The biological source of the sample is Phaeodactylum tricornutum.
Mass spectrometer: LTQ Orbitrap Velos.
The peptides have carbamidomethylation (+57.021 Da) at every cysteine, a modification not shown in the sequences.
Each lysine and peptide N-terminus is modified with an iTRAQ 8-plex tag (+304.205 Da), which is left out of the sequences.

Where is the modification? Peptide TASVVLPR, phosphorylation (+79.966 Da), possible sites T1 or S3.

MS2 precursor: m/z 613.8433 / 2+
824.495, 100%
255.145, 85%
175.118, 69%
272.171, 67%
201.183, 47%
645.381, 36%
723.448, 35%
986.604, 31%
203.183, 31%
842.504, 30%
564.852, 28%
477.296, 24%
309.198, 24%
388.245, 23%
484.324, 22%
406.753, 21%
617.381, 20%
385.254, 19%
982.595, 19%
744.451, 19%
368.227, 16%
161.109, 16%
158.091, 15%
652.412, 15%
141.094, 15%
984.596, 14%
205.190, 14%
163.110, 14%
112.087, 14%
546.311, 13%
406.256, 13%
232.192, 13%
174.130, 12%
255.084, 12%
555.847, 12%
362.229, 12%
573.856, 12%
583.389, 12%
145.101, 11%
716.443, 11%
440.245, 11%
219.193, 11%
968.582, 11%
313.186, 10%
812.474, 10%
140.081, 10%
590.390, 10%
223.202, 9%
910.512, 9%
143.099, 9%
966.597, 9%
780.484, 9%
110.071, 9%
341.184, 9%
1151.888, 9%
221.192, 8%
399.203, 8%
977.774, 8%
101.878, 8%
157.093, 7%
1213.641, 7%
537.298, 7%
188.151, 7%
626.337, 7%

When tested against b1 at 406.256 and b2 at 477.296, the placement at S3 holds and the placement at T1 does not. The answer is S3, corresponding to TAS(+79.97)VVLPR.

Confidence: almost certain, 99%
Interpreted peaks: 255.145 = y2-NH3, 175.118 = y1, 272.171 = y2, 645.381 = b4-H3PO4, 723.448 = y7-H3PO4, 564.852 = parent-H3PO4(2+), 477.296 = b2, 484.324 = y4, 385.254 = y3, 744.451 = b5-H3PO4, 368.227 = y3-NH3, 158.091 = y1-NH3, 652.412 = y6-H3PO4, 112.087 = R-NH3 immonium, 546.311 = b3-H3PO4, 406.256 = b1, 362.229 = y7-H3PO4(2+), 583.389 = y5